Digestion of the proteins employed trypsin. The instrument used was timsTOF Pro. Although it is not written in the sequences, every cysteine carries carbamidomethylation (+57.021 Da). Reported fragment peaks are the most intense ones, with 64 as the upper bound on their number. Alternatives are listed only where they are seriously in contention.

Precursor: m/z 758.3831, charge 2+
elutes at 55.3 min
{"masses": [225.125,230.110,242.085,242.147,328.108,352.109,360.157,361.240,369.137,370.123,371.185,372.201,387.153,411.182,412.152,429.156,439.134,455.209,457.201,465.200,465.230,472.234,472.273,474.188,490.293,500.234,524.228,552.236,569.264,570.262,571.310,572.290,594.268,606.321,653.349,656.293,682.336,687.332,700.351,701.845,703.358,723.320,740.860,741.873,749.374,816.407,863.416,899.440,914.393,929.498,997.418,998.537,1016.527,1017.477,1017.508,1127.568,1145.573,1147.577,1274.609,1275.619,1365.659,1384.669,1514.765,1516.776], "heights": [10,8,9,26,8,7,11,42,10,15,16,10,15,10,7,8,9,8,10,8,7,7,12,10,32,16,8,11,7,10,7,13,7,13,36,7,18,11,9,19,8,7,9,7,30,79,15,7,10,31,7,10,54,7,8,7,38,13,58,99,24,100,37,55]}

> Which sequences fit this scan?
IQEESLYYETLK
Assignment confidence: very strong, 99%
Competing matches: nothing close

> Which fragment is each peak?
y11-H2O: 1384.669
y6: 816.407
y10: 1274.609
y8: 1016.527
y3: 361.240
y9: 1145.573
y5: 653.349
y4: 490.293
y7: 929.498
p-H2O^2: 749.374
b2: 242.147
y11^2: 701.845
b6-H2O: 682.336
b4: 500.234
b3: 371.185
QEE internal: 387.153
b7: 863.416
y4-H2O: 472.273
b2-NH3: 225.125
QEE-H2O internal: 369.137
y8-H2O: 998.537
b6: 700.351
b5-H2O: 569.264
y9-H2O: 1127.568

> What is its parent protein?
Fused isobutyryl-CoA mutase (icmF, A0A1J7CIH4), residues 1034 to 1045.

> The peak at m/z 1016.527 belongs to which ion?
m/z: 1016.527 | Ion: y8 | Description: the last 8 residues (SLYYETLK), charge 1+